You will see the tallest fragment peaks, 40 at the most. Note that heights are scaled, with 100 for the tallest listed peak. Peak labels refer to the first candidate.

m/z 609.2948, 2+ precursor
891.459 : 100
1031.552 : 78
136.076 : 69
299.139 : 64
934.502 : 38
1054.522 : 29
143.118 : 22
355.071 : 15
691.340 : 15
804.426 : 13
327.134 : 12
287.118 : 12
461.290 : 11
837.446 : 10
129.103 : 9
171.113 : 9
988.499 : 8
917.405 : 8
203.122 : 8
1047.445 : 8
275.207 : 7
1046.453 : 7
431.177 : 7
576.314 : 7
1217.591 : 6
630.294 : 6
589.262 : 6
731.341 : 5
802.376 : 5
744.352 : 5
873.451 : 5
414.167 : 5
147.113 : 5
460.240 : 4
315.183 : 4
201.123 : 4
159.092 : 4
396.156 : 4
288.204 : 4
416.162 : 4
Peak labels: 147.113 = y1, 275.207 = y2, 461.290 = y3, 576.314 = y4, 691.340 = y5, 804.426 = y6, 891.459 = y7, 1054.522 = y8, 327.134 = b2, 414.167 = b3, 129.103 = y1-H2O, 873.451 = y7-H2O, 396.156 = b3-H2O, 299.139 = a2, 1217.591 = precursor, 201.123 = internal SI, 315.183 = internal WK, 431.177 = internal SIDD, 136.076 = immonium Y, 159.092 = immonium W
Best hit: YYSIDDWKK (prob. 99%)
Mods: none
Formula: C58H80N12O17
Error: -1.1 ppm
Matched intensity: 59%
Cleavages seen: 8 of 8
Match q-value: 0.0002
Protein: GMP reductase (LOC113494314, A0A7E5VJD3)
Protein positions: 79-87
Precursor neutral mass: 1216.575 Da

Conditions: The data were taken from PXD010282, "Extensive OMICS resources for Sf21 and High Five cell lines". Organisms in this study: Spodoptera frugiperda and Trichoplusia ni. The sample: strain: High Five; material: cells; extract: tryptic peptides, high pH reversed-phase prefractionated; method: MaxQuant Andromeda peak list, HCD FTMS. Enzymatic digestion was performed using trypsin. Fragments with a clear isotope pattern were recalculated as singly charged ions.